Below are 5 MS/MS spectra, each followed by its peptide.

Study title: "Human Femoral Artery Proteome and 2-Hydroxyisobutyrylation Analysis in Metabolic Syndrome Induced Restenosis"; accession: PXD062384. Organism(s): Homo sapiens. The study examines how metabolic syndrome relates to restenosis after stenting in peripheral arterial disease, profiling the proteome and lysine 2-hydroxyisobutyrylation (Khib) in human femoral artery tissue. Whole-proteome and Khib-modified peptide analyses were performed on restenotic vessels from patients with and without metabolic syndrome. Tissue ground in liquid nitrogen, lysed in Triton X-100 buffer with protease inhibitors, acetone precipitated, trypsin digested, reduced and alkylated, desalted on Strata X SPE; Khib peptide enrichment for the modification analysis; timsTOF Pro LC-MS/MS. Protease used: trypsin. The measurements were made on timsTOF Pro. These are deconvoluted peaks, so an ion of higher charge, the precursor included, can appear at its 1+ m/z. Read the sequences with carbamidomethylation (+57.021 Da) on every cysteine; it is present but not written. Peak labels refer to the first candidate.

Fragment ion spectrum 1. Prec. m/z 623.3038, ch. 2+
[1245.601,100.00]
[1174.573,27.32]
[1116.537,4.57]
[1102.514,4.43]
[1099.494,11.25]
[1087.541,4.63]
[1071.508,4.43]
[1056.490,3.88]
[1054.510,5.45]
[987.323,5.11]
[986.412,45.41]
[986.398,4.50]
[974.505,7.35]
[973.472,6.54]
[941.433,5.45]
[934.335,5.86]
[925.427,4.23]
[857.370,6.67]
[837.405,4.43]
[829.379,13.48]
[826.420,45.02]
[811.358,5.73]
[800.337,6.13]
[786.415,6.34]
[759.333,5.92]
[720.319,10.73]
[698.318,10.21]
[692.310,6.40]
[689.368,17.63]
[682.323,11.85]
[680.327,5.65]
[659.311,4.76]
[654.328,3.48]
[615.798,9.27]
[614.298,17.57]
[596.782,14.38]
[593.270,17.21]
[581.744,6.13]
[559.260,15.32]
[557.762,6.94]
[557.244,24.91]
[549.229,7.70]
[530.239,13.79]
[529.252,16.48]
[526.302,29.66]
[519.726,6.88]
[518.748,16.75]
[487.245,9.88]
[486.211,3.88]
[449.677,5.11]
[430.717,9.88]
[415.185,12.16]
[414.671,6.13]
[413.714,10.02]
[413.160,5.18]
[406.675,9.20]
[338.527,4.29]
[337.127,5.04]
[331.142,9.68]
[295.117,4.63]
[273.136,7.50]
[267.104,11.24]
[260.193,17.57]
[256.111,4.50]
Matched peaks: 260.193 y2 +LK | 526.302 y4 +HE | 689.368 y5 +Y | 826.420 y6 +H | 413.714 y6 2+ | 973.472 y7 +F | 487.245 y7 2+ | 1087.541 y8 +N | 1174.573 y9 +S | 557.244 b5 | 720.319 b6 +Y | 857.370 b7 +H | 986.412 b8 +E | 1099.494 b9 +L | 529.252 a5 | 692.310 a6 | 829.379 a7 | 614.298 prec-H2O 2+ | 1245.601 prec | 486.211 internal SNFH
Possible sequences:
1. ASNFHYHELK (very high, 99%)
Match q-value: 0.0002
From protein: Calcium-activated potassium channel subunit alpha-1 (KCNMA1, Q12791)
Organism: Homo sapiens

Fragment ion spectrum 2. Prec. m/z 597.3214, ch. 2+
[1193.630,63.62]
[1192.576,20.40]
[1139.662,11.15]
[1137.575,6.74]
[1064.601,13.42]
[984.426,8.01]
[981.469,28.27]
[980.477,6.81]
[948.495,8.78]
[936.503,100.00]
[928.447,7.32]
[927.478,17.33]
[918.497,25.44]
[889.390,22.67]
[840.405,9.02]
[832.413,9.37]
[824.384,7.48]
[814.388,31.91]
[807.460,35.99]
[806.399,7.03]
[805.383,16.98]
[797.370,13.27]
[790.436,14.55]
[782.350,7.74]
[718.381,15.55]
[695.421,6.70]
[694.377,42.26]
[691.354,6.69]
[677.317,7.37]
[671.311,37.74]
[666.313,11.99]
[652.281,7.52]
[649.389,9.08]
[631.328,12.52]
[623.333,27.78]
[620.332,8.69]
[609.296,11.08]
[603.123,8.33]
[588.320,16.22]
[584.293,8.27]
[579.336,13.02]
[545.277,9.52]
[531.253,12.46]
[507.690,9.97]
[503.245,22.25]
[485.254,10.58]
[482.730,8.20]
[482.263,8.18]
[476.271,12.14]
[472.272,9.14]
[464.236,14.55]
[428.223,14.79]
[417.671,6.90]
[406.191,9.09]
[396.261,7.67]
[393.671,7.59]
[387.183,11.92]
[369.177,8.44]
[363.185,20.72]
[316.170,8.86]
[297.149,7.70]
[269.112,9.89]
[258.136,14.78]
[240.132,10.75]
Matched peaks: 363.185 y3 +SEK | 476.271 y4 +L | 623.333 y5 +F | 694.377 y6 +A | 807.460 y7 +I | 936.503 y8 +E | 1064.601 y9 +K | 387.183 b3 +EKE | 718.381 b6 +IAF | 918.497 b8 +LS | 790.436 y7-NH3 | 240.132 b2-H2O | 369.177 b3-H2O | 482.263 b4-H2O | 588.320 prec-H2O 2+
Possible sequences:
1. EKEIAFLSEK (very high, 99%)
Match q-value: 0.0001
From protein: Inhibitor of nuclear factor kappa-B kinase-interacting protein (IKBIP, Q70UQ0)
Organism: Homo sapiens

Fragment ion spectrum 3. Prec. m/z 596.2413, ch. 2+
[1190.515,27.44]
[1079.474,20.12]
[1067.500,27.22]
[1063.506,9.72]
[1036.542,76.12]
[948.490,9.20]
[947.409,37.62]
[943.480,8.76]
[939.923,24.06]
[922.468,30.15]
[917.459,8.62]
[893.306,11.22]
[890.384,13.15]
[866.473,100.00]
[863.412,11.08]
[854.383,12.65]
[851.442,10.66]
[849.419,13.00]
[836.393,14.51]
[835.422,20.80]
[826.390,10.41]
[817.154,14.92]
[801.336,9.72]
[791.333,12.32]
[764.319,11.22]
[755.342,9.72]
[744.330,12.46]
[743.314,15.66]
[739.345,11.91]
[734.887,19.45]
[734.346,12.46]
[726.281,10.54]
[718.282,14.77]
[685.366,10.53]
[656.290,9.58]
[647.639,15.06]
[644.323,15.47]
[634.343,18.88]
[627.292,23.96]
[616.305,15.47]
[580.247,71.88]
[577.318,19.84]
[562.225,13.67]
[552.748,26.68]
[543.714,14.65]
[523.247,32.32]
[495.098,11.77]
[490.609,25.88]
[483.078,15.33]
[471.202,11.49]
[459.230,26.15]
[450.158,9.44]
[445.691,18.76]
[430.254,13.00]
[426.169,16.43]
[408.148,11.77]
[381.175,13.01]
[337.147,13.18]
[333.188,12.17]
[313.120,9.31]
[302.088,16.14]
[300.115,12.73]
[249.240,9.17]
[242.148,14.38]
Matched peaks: 333.188 y3 +SAR | 580.247 y5 +SC | 743.314 y6 +Y | 890.384 y7 +F | 445.691 y7 2+ | 947.409 y8 +G | 726.281 y6-NH3
Possible sequences:
1. DEGFYSCSAR (high, 90%)
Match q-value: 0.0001
From protein: Sialoadhesin (SIGLEC1, Q9BZZ2)
Organism: Homo sapiens

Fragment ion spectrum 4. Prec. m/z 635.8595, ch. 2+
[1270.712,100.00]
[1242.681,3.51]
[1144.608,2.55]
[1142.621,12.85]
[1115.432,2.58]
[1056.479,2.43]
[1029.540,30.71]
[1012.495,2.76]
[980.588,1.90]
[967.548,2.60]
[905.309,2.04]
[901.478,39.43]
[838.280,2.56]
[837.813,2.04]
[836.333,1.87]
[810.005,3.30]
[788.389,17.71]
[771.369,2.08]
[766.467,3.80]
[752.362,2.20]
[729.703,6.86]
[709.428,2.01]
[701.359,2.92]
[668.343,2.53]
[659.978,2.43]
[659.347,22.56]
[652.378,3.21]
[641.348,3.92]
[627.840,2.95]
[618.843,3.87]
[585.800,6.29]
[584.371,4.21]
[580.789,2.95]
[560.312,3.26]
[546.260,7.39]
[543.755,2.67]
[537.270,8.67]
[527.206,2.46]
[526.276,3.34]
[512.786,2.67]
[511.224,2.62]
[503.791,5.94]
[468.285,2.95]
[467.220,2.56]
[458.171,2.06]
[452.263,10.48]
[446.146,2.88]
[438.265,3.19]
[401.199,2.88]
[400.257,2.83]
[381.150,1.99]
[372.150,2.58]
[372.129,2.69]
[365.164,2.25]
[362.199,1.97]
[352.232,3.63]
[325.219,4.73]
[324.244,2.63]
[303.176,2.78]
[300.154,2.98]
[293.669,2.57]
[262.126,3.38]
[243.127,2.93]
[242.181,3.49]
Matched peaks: 546.260 y4 | 659.347 y5 +L | 788.389 y6 +E | 901.478 y7 +L | 1029.540 y8 +Q | 1142.621 y9 +L | 967.548 b8 | 641.348 y5-H2O | 771.369 y6-NH3 | 1012.495 y8-NH3 | 352.232 b3-H2O | 1270.712 prec | 372.150 internal NQE
Possible sequences:
1. KLQLELNQER (very high, 99%)
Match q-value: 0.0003
From protein: Rho-associated protein kinase 1 (ROCK1, Q13464)
Organism: Homo sapiens

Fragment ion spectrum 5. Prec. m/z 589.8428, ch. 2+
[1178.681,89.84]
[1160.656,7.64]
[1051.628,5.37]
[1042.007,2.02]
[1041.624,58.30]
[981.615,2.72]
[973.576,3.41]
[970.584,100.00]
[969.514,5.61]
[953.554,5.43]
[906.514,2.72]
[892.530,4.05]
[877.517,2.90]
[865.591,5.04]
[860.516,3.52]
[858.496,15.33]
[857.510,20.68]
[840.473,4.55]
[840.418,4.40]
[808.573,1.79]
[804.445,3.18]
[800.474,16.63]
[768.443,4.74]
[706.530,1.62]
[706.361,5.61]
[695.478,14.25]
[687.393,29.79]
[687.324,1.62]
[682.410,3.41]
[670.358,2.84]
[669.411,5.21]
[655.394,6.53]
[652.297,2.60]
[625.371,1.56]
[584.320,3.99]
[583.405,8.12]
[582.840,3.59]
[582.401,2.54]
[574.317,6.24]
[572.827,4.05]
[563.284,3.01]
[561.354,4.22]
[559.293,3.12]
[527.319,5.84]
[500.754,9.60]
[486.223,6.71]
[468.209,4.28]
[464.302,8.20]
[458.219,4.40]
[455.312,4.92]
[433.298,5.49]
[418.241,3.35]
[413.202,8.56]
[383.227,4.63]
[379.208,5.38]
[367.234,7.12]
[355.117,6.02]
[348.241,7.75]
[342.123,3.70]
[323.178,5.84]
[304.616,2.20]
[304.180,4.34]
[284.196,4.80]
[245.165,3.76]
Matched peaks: 687.393 y6 | 800.474 y7 +L | 970.584 y9 +GL | 1041.624 y10 +A | 379.208 b4 | 670.358 y6-NH3 | 953.554 y9-NH3 | 1178.681 prec | 284.196 internal GLL
Possible sequences:
1. HAGLLDGLARR (high, 85%)
2. HALGLDGLARR (very low, 5%)
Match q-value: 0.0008
From protein: Scavenger receptor class A member 5 (SCARA5, Q6ZMJ2)
Organism: Homo sapiens